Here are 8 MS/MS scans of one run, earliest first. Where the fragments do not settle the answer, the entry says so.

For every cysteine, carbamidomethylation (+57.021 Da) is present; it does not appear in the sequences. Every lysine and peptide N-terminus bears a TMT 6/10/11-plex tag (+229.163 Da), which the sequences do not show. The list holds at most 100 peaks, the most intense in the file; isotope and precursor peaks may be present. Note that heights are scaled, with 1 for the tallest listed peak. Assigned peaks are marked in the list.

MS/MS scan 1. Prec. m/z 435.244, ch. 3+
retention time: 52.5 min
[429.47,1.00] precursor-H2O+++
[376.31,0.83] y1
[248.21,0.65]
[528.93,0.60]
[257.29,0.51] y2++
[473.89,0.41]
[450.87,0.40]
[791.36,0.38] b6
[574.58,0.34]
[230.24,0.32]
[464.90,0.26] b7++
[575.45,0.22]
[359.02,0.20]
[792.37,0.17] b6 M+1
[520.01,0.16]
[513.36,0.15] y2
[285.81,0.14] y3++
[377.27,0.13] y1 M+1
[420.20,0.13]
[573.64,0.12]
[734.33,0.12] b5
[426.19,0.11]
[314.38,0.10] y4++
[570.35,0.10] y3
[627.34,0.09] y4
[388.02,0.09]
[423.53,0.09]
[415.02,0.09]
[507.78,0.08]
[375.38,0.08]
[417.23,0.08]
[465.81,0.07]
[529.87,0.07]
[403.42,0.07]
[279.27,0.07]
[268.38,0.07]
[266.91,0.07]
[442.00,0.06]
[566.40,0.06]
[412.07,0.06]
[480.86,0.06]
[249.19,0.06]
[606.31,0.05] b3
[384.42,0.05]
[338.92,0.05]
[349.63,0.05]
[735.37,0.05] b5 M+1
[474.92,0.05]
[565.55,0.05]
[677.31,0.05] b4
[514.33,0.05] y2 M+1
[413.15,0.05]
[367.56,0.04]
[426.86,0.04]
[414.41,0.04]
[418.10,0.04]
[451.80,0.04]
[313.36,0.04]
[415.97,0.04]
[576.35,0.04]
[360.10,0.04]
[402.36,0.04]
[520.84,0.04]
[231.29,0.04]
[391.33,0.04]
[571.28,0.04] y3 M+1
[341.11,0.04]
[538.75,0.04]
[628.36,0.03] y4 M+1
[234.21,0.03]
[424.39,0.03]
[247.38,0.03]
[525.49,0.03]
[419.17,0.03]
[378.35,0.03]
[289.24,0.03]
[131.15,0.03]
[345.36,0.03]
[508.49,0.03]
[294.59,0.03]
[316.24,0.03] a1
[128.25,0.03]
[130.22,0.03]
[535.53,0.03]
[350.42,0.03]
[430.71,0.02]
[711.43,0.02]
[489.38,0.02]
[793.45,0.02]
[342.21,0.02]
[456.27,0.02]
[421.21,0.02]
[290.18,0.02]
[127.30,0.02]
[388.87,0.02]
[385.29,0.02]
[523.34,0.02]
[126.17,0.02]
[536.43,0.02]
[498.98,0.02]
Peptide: NFS[Formyl]AGGHK (good, 85%) / none of these (speculative, 15%)
Cleavages seen: 5 of 7
Protein: Non-selective voltage-gated ion channel VDAC3 (VDAC3, Q9Y277)
Organism: Homo sapiens

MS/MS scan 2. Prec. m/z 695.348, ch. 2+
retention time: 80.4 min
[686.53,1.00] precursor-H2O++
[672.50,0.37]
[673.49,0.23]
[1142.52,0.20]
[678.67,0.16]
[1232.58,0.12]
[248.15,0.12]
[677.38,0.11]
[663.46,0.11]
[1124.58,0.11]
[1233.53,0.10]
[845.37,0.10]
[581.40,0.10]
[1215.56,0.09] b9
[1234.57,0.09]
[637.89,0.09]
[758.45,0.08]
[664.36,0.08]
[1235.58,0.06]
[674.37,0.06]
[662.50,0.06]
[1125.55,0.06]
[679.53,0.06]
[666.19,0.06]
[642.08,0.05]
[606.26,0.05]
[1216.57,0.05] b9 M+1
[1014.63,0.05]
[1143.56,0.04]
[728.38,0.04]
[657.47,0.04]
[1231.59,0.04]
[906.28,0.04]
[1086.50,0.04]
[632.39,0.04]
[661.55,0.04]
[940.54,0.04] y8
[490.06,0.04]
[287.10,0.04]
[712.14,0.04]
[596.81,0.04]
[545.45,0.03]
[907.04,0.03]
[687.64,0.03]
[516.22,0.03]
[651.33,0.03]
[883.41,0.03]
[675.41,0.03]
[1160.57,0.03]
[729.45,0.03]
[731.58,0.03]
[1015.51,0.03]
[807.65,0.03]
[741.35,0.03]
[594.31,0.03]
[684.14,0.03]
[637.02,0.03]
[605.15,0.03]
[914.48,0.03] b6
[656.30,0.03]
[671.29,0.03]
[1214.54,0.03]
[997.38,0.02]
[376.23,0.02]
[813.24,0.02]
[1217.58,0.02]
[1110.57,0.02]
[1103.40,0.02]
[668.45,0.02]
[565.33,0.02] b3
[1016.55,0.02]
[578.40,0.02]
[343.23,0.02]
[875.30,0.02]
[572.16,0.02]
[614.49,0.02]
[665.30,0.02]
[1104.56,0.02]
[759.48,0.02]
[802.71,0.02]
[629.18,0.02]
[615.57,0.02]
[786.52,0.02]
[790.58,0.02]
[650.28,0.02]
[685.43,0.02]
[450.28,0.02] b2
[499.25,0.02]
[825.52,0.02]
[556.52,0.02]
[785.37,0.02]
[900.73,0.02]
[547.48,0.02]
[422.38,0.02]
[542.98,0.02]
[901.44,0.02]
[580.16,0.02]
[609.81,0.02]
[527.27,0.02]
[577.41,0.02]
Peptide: GYS[Formyl]FTTTAER (good, 90%)
Cleavages seen: 4 of 9

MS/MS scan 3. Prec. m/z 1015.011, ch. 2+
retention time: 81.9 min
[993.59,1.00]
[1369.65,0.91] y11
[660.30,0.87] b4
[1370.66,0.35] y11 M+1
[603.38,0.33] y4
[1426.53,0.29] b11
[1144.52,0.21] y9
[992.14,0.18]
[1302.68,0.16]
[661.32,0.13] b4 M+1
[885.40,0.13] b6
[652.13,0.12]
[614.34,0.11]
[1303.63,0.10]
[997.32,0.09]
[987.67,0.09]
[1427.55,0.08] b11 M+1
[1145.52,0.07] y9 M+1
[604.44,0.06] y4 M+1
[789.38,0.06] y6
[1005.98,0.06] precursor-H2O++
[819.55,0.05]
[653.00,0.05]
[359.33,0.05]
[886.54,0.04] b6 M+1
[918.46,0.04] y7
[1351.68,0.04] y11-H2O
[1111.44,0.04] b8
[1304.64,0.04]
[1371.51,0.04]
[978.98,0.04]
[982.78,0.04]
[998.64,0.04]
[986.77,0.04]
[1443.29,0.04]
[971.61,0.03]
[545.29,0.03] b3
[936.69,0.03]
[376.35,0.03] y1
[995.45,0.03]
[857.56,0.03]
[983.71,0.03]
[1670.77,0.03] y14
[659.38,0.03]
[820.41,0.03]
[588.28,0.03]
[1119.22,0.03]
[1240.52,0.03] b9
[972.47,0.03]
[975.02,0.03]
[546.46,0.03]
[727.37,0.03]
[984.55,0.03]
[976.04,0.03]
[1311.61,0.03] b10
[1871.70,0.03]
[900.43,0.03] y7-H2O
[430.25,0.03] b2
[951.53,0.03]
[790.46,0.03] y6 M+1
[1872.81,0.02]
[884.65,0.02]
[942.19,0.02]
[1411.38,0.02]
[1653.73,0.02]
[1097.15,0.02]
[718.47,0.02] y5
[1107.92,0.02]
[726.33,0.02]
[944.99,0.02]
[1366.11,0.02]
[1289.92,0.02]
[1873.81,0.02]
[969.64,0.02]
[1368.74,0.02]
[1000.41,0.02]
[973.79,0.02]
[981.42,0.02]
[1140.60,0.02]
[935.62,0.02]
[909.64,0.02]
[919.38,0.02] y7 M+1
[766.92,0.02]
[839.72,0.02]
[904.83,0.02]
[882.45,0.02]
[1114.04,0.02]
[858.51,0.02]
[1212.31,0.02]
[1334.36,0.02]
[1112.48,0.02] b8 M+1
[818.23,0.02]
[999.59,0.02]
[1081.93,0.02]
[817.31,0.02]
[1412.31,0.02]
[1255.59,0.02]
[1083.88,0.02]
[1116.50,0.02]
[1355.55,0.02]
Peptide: EAS[Formyl]DPQPEEADGGLK (good, 90%)
Cleavages seen: 10 of 14
Protein: F-actin-capping protein subunit alpha-1 (CAPZA1, P52907)
Organism: Homo sapiens

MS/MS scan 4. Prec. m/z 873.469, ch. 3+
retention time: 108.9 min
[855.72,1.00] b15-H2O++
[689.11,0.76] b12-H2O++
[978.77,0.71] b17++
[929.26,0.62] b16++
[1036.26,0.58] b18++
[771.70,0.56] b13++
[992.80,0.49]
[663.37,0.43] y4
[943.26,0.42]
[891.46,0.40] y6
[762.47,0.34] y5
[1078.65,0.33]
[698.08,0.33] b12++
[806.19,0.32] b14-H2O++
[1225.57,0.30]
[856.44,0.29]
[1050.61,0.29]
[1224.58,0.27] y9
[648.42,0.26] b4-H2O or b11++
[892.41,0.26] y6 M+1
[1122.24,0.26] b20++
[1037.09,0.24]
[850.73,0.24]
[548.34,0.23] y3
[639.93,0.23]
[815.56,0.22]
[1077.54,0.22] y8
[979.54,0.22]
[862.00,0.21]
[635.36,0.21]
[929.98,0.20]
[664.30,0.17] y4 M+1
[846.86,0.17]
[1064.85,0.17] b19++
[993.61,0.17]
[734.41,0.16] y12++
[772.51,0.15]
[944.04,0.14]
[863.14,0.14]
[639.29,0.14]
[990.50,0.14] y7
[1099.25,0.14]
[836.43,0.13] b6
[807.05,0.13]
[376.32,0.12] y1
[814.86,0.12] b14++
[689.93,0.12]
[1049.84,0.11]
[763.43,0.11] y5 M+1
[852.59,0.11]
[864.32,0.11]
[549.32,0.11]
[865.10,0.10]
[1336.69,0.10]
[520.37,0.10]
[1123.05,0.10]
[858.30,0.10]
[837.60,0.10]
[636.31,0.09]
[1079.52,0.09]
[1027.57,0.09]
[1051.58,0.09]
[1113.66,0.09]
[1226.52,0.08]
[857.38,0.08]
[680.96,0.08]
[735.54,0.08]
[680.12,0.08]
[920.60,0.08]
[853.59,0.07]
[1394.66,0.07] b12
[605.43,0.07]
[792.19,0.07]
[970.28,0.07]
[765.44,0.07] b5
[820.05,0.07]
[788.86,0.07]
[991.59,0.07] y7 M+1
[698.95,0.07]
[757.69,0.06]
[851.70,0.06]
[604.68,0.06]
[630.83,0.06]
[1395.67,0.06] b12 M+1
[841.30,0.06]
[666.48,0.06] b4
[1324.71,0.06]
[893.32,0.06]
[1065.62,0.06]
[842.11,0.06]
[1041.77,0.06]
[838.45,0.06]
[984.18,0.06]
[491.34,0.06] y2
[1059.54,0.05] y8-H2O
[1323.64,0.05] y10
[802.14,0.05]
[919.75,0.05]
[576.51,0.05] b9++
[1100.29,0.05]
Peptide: VHTVVASNNGSVFSVEVDGS[Formyl]K (good, 90%)
Cleavages seen: 14 of 20
Protein: Propionyl-CoA carboxylase alpha chain, mitochondrial (PCCA, P05165)
Organism: Homo sapiens

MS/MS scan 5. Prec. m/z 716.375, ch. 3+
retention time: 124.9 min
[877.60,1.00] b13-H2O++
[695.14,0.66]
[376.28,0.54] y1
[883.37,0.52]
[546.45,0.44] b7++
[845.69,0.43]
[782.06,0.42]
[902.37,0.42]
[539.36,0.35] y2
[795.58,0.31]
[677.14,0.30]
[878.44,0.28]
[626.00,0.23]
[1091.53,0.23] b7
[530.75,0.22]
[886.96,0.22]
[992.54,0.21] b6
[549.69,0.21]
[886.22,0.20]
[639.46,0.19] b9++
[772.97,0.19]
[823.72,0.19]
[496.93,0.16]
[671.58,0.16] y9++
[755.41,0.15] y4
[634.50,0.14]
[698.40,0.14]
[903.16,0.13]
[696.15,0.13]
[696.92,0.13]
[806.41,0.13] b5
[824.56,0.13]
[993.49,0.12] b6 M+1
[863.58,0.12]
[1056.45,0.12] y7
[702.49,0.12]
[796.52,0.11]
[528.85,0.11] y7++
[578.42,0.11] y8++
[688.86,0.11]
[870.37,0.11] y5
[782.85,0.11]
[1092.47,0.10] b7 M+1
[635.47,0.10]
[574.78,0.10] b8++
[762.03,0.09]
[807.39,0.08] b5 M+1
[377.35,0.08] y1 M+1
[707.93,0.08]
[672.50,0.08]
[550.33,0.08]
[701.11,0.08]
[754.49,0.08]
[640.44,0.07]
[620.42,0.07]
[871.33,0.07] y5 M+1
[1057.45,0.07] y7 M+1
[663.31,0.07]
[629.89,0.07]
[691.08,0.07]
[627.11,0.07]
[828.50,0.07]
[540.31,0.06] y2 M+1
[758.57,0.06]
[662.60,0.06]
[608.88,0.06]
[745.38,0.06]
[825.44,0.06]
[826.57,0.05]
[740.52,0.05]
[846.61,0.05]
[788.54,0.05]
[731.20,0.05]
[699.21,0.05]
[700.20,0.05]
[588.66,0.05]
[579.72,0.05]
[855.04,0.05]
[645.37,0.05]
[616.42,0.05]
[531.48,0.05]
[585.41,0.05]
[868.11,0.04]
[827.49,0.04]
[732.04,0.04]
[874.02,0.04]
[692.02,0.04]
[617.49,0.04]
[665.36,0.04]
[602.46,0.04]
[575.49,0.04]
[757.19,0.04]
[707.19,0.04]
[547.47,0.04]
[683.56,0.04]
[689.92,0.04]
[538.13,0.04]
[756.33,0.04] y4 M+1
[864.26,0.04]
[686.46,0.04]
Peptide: VLNSYWVGEDS[Formyl]TYK (good, 85%) / VLNSYWVGEDST[Formyl]YK (speculative, 5%)
Cleavages seen: 8 of 13
Protein: Large ribosomal subunit protein eL15 (RPL15, P61313)
Organism: Homo sapiens

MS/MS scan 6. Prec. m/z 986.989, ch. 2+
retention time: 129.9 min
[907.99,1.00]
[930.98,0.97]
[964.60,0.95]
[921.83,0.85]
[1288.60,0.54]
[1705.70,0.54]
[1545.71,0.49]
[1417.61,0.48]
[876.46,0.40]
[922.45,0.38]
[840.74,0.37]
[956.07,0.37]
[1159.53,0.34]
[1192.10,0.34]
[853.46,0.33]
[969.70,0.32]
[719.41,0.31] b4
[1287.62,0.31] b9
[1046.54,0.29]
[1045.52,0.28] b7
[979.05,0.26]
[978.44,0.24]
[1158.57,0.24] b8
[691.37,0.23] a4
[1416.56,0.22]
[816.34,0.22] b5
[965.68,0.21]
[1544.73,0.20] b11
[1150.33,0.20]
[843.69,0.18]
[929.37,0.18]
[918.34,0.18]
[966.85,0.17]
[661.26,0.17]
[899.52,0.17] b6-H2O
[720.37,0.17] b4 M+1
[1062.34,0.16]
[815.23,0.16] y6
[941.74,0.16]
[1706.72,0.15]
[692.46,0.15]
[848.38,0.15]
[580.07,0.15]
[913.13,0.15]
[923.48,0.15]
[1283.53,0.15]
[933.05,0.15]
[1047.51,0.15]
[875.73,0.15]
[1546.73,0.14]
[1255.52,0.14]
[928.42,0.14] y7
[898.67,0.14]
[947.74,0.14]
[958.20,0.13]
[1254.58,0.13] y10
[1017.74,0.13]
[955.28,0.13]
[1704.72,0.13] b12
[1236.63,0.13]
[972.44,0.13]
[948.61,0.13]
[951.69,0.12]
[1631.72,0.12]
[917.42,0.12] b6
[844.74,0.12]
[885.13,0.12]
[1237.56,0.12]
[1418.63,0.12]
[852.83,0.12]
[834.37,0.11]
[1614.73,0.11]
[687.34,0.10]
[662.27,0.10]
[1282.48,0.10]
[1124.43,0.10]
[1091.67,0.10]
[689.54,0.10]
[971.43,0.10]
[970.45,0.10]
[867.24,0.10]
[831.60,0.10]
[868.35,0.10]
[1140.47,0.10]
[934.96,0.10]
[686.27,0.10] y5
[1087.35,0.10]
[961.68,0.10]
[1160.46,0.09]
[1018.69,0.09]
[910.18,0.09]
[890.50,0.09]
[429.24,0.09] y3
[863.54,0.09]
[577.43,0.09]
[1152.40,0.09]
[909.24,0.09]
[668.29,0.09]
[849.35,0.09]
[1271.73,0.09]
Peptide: LS[Formyl]FNPTQLEEQCHI (fair, 65%) / none of these (speculative, 35%)

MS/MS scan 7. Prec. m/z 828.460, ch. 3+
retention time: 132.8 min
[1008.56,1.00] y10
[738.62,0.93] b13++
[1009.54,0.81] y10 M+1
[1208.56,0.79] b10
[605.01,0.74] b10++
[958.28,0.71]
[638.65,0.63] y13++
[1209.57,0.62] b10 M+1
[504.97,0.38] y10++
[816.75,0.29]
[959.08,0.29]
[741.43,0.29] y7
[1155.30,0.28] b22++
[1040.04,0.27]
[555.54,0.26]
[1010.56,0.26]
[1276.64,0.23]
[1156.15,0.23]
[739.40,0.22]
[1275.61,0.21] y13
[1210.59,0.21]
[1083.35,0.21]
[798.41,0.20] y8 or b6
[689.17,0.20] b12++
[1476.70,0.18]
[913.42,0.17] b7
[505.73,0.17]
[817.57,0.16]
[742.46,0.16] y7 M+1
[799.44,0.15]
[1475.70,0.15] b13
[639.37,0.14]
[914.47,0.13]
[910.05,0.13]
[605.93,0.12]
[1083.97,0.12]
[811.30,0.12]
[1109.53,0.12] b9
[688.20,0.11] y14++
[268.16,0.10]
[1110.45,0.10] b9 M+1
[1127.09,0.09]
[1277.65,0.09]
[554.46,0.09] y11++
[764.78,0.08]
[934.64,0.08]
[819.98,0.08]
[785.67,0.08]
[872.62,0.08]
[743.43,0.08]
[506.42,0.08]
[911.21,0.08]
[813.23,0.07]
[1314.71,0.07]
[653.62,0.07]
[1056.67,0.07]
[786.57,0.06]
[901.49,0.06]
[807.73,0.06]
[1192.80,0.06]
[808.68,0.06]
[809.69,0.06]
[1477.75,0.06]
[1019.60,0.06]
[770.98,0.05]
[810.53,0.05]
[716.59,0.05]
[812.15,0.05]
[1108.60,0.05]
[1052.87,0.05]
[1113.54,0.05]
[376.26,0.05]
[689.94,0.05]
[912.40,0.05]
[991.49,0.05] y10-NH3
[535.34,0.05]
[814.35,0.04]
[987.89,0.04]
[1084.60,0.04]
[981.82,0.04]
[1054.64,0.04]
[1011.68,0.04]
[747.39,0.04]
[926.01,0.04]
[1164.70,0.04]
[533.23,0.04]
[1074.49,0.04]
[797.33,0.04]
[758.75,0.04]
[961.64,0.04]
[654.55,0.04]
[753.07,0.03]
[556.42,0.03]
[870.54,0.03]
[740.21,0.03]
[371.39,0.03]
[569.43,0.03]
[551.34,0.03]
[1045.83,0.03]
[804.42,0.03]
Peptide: AS[Formyl]PSPTDPVVPAVPIGPPPAGFR (speculative, 15%) / ASPS[Formyl]PTDPVVPAVPIGPPPAGFR (speculative, 15%) / ASPSPT[Formyl]DPVVPAVPIGPPPAGFR (speculative, 10%) / none of these (tentative, 60%)

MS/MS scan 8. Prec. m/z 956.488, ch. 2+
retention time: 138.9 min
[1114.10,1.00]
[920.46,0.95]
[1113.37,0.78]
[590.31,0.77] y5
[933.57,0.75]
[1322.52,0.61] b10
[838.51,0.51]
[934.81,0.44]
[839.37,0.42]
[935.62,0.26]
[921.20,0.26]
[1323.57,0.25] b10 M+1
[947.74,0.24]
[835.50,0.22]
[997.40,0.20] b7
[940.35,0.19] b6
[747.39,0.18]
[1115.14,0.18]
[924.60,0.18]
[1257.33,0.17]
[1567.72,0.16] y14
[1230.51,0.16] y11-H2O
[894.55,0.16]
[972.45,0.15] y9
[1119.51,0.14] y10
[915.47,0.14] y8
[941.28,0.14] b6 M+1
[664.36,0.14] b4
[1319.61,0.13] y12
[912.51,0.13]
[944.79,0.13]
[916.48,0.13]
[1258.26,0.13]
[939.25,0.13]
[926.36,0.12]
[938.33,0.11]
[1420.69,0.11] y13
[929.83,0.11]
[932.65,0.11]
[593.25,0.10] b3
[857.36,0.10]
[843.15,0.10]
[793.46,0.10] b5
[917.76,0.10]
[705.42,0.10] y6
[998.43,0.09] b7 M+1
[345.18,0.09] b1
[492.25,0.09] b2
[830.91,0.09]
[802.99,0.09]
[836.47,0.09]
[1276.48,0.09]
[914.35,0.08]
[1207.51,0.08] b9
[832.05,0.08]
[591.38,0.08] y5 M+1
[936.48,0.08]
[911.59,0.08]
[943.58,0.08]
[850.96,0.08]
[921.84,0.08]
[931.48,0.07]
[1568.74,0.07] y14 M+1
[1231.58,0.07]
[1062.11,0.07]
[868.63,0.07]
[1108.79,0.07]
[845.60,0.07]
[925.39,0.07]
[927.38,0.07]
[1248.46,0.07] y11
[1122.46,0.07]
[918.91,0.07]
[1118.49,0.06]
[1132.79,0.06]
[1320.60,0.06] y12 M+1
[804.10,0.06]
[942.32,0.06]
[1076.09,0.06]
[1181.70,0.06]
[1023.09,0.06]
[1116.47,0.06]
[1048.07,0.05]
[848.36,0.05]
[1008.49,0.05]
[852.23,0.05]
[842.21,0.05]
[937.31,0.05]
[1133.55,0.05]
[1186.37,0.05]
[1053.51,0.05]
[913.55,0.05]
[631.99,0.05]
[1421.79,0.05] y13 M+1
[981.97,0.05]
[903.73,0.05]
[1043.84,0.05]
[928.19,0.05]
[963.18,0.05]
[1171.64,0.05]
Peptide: DFTAT[Formyl]FGPLDSLNTR (good, 90%)
Cleavages seen: 9 of 14
Protein: Pyruvate carboxylase, mitochondrial (PC, P11498)
Organism: Homo sapiens

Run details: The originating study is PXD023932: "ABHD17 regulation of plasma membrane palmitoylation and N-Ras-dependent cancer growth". The sample under study is from Homo sapiens. Conditions of this sample: strain: OCI-AML3; material: cells. Digestion enzyme: trypsin. How were the ions fragmented? By CID. Fragment tolerance: 0.5 m/z.